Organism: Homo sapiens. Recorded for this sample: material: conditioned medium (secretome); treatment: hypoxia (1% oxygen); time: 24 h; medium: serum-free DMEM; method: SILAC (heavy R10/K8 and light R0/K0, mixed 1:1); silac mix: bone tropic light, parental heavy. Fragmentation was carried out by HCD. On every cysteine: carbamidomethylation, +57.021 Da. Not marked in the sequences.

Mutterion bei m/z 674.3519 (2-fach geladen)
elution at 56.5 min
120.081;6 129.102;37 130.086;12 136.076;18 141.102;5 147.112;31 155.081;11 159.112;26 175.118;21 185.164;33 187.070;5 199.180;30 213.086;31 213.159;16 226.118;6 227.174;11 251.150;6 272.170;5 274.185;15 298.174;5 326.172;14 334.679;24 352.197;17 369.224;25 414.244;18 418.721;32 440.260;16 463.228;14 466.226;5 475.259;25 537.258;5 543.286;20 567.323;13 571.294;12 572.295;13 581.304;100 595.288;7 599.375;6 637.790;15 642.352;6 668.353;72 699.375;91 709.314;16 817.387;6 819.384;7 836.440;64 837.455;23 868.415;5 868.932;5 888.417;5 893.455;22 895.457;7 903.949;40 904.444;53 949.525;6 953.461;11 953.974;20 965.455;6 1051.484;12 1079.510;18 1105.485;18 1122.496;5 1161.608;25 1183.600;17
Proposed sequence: SVPDIHGVEAPAR
Est. probability: 99%
Alternative assignments: none
Formula: C58H94N18O19
Monoisotopic mass: 1346.6943 Da
Error: -3.7 ppm
Matched intensity: 37%
Backbone bonds with an ion: 8 of 12
Residues the ladder does not order: S1-V2, P3-D4, A10-A12
Fragment ions: 581.304 = y11(2+), 699.375 = y7, 836.440 = y8, 418.721 = y8(2+), 159.112 = a2, 475.259 = y9(2+), 1161.608 = y11, 175.118 = y1, 543.286 = y5, 414.244 = y4, 463.228 = PDIH internal, 326.172 = PDI internal, 572.295 = y11-18(2+), 949.525 = y9, 642.352 = y6